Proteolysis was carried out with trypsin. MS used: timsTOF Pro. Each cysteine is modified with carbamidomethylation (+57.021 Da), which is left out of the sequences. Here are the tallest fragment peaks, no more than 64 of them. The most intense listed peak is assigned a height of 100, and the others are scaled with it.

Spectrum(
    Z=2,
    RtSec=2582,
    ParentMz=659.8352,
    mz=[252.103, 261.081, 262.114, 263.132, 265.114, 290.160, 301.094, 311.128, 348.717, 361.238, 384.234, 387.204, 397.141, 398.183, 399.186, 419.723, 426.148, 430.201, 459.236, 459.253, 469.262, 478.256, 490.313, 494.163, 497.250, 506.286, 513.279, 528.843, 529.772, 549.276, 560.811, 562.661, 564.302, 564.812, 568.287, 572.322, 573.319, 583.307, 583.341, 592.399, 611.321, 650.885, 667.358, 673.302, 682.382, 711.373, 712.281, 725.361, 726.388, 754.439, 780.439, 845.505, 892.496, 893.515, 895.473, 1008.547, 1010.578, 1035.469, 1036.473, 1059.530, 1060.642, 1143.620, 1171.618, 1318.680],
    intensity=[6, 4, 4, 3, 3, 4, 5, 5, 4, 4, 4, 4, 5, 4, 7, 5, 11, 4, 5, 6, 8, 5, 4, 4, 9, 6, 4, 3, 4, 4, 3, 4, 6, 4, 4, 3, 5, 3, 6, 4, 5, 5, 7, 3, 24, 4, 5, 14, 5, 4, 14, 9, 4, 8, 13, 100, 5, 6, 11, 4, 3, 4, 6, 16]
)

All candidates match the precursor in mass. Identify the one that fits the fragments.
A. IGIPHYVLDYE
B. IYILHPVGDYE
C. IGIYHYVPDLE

A - IGIPHYVLDYE. Count the b and y ions that match: 7 for A, 5 for B and 3 for C.

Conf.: 0.98
Peak assignments: 311.128 y2 | 398.183 int. PHY | 426.148 y3 | 497.250 int. PHYV | 513.279 int. HYVL | 725.361 int. PHYVLD | 780.439 b7 | 893.515 b8 | 1008.547 b9 | 1035.469 y8 | 1143.620 a10 | 1171.618 b10